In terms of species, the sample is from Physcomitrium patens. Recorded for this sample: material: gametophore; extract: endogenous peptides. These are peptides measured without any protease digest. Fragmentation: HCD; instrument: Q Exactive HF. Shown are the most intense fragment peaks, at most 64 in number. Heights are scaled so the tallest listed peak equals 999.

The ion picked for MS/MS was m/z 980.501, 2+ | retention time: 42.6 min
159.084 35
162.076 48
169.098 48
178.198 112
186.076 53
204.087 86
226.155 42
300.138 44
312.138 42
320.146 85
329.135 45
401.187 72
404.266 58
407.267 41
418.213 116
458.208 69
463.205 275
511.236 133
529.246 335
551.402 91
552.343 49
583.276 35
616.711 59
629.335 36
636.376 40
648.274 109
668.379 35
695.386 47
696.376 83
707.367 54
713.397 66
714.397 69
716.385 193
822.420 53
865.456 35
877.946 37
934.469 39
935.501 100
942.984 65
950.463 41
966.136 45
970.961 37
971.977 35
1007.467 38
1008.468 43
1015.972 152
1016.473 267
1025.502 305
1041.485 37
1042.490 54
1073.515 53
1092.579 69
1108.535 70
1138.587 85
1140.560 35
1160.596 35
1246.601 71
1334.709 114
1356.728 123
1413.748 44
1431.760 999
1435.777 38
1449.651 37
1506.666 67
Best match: APMTQPPVIPVSHQGSSAVG (strong, 90%)
PTMs: none | Calculated mass: 1958.9884 Da | Backbone bonds with an ion: 8 of 19 | Protein match: PRA1 family protein (LOC112279210, A0A2K1L1S7) | Location: 2-21 | Observed mass: 1958.987 Da | Order not shown by the fragments: A1-P2, P7-V8, P10-V19
Peak identities: 1025.502 -> y11; 1138.587 -> y12; 1334.709 -> y14; 1431.760 -> y15; 716.385 -> y15^2; 169.098 -> b2; 300.138 -> b3; 401.187 -> b4; 529.246 -> b5; 822.420 -> b8; 935.501 -> b9; 942.984 -> b19^2; 1008.468 -> y11-NH3; 1413.748 -> y15-H2O; 511.236 -> b5-H2O; 934.469 -> b19-NH3^2; 407.267 -> PPVI internal; 458.208 -> PMTQ internal